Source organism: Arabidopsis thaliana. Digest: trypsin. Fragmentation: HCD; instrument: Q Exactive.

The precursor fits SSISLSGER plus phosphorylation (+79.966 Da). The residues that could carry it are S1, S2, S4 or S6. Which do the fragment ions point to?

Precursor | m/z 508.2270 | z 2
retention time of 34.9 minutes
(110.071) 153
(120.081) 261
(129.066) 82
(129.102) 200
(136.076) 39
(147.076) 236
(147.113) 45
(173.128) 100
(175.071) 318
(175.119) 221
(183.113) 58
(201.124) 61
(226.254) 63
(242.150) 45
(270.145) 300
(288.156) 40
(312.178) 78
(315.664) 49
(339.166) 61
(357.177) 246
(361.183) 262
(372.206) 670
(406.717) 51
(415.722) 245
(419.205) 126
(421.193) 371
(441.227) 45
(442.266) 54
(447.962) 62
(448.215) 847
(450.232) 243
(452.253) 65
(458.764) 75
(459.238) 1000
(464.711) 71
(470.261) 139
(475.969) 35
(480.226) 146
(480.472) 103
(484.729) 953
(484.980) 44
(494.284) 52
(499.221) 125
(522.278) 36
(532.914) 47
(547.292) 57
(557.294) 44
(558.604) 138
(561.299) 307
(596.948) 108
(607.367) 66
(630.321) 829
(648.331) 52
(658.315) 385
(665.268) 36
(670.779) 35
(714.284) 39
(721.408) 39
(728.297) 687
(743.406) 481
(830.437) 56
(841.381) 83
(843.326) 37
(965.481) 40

b2 at 175.071, y7^2+ at 421.193 and y6 at 728.297: consistent with S4, not with S2. Placement on S4 fits y4 at 448.215 and y5 at 561.299; placement on S6 does not. For b2 at 175.071, y7^2+ at 421.193 and y6 at 728.297, S4 gives a match and placement on S1 gives none. The modification is placed on S4, which gives SSIS[+79.9663]LSGER.

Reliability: firm, 99%
Assignments: a2 at 147.076 | int. SI-CO at 173.128 | b2 at 175.071 | y1 at 175.119 | int. SI-H2O at 183.113 | int. SI at 201.124 | b3-H2O at 270.145 | b3 at 288.156 | y6-H3PO4^2+ at 315.664 | b4-H3PO4 at 357.177 | y3 at 361.183 | y7-H3PO4^2+ at 372.206 | y8-H3PO4^2+ at 415.722 | y7^2+ at 421.193 | y4 at 448.215 | parent-H3PO4^2+ at 459.238 | y8^2+ at 464.711 | b5-H3PO4 at 470.261 | parent-H2O^2+ at 499.221 | b6-H3PO4 at 557.294 | y5 at 561.299 | y6-H3PO4 at 630.321 | y6 at 728.297 | y7-H3PO4 at 743.406 | y8-H3PO4 at 830.437 | y7 at 841.381